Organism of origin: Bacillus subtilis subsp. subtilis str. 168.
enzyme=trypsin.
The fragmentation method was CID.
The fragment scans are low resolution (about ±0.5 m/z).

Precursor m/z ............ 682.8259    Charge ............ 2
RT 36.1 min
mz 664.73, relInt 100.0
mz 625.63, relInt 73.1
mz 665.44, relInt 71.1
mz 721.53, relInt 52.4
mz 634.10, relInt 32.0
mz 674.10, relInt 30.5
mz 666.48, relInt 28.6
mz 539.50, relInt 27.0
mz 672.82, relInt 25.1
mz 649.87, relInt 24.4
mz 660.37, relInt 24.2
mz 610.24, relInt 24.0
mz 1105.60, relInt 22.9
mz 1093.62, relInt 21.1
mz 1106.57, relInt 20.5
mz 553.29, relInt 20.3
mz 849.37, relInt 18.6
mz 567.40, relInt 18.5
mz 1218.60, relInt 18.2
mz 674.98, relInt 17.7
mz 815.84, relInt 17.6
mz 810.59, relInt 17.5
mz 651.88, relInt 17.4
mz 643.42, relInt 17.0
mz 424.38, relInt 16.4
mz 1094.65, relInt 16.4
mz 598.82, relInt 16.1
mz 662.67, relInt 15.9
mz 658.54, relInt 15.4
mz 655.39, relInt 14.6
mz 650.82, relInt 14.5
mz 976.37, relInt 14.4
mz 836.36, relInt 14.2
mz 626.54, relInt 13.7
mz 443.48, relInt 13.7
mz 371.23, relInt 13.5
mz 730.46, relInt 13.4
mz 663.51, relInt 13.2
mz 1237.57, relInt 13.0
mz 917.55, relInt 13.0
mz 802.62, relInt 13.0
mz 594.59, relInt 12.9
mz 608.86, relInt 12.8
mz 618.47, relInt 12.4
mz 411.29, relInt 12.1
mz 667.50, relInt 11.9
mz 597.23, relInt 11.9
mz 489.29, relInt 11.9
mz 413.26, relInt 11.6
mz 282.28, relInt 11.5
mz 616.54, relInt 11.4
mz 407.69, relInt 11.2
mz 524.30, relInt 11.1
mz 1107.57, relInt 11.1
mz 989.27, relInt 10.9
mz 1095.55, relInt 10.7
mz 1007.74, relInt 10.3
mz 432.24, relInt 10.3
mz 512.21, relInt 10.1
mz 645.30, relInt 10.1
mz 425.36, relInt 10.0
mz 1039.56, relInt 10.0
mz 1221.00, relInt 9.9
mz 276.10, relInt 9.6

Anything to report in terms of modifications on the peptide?
Modifications to report: none.

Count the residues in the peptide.
12 residues in total.

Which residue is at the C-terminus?
K, that is, lysine.

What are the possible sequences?
DRGAEDGFQEIK - 0.99

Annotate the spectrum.
- 664.73: y5
- 625.63: y11^2
- 721.53: y6
- 674.10: prec-H2O^2
- 1105.60: b10
- 1093.62: y10
- 1218.60: b11
- 1094.65: y10 iso1

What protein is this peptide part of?
Signal transduction histidine-protein kinase/phosphatase DegS (degS, P13799), residues 212 to 223.